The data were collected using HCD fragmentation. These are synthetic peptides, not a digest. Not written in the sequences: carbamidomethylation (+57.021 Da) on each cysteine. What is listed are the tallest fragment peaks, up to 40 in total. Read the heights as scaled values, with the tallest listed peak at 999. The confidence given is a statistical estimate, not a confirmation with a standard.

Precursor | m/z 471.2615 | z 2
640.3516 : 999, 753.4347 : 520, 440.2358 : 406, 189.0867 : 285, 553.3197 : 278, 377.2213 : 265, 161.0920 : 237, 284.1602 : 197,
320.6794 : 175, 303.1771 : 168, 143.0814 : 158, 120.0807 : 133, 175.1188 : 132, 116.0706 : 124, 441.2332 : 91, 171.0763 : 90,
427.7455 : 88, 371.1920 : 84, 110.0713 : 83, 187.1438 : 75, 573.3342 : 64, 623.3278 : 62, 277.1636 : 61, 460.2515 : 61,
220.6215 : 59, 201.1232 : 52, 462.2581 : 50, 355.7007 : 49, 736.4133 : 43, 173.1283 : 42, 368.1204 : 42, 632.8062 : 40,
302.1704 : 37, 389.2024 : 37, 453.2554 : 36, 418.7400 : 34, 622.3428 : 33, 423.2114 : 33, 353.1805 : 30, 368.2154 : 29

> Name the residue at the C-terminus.
The residue is arginine (R).

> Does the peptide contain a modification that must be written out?
No reportable modification.

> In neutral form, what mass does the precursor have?
Take the m/z, subtract 1.00728, multiply what remains by 2, and you get 940.508 Da.

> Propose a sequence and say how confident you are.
{"STLSLHQR": "99%"}

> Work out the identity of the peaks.
175.1188 is y1+ | 303.1771 is y2+ | 440.2358 is y3+ | 553.3197 is y4+ | 277.1636 is y4++ | 640.3516 is y5+ | 320.6794 is y5++ | 753.4347 is y6+ | 377.2213 is y6++ | 427.7455 is y7++ | 189.0867 is b2+ | 302.1704 is b3+ | 389.2024 is b4+ | 423.2114 is y3-NH3+ | 622.3428 is y5-H2O+ | 623.3278 is y5-NH3+ | 736.4133 is y6-NH3+ | 368.2154 is y6-H2O++ | 418.7400 is y7-H2O++ | 171.0763 is b2-H2O+ | 284.1602 is b3-H2O+ | 371.1920 is b4-H2O+ | 161.0920 is a2+ | 462.2581 is precursor-H2O++ | 173.1283 is LS-CO internal | 201.1232 is LS internal | 110.0713 is imm. H

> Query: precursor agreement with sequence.
From the calculated m/z, 471.2618, an error of -0.6 ppm follows.